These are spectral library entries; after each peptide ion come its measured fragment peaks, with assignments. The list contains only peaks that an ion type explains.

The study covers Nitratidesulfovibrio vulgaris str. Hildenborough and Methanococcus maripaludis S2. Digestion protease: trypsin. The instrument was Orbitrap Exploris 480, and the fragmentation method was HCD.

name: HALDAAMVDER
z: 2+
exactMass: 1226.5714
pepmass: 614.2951
mz: [110.072,175.119,181.109,209.104,300.157,304.163,437.216,710.332,720.337,791.375,809.401,906.403,924.426,1019.487,1090.525]
height: [83,20,36,93,52,65,13,27,14,38,12,45,16,100,61]
label: ["imm H","y1","a2","b2","int. ALD","y2","b4","b7","y6","y7","b8","y8","b9","y9","y10"]
Confidence: secure

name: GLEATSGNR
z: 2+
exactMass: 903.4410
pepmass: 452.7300
mz: [102.056,143.118,158.094,171.113,175.120,267.637,300.157,346.184,433.217,534.264,605.302,716.333,734.346]
height: [18,100,5,55,33,6,17,19,48,67,91,26,78]
label: ["imm E","a2","y1-NH3","b2","y1","y5^2","b3","y3","y4","y5","y6","y7-H2O","y7"]
Confidence: secure

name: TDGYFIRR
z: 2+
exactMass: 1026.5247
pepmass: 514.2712
mz: [112.087,120.081,136.076,175.119,189.087,193.097,217.082,221.094,274.104,287.676,296.190,314.194,377.721,406.233,409.171,427.280,437.168,444.306,455.233,463.745,505.268,505.761,574.347,591.374,737.415,794.433,811.456,853.431,909.462]
height: [2,1,8,13,5,3,6,1,5,1,2,1,1,100,3,3,1,2,2,5,5,3,13,4,3,12,3,4,4]
label: ["imm R-NH3","imm F","imm Y","y1","a2","int. GY-CO","b2","int. GY","b3","y4-NH3^2","y4^2","y2-NH3","y5^2","y6^2","a4","y3-NH3","b4","y3","y7-NH3^2","y7^2","parent-H2O^2","parent-NH3^2","y4-NH3","y4","y5-NH3","y6-NH3","y6","b7","y7-NH3"]
Confidence: secure

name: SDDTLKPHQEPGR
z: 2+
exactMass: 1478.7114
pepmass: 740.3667
mz: [175.119,203.068,217.085,242.188,318.095,329.195,391.149,401.131,410.707,419.142,458.235,474.756,492.224,504.231,514.216,531.299,532.227,581.822,586.294,630.824,639.336,723.359,731.357,803.384,820.409,894.432,948.504,1022.503,1061.589,1151.537]
height: [4,2,1,4,5,14,2,11,3,20,4,9,2,6,11,2,10,9,5,1,12,6,9,2,100,1,13,2,3,7]
label: ["y1","b2","int. DT","int. LK","b3","y3","a4","b4-H2O","y7^2","b4","y4","y8^2","int. PHQE","a5","b5-H2O","y9^2","b5","y10^2","y5","y11-NH3^2","y11^2","y6","parent-H2O^2","y7-NH3","y7","b8","y8","b9","y9","b10"]
Confidence: secure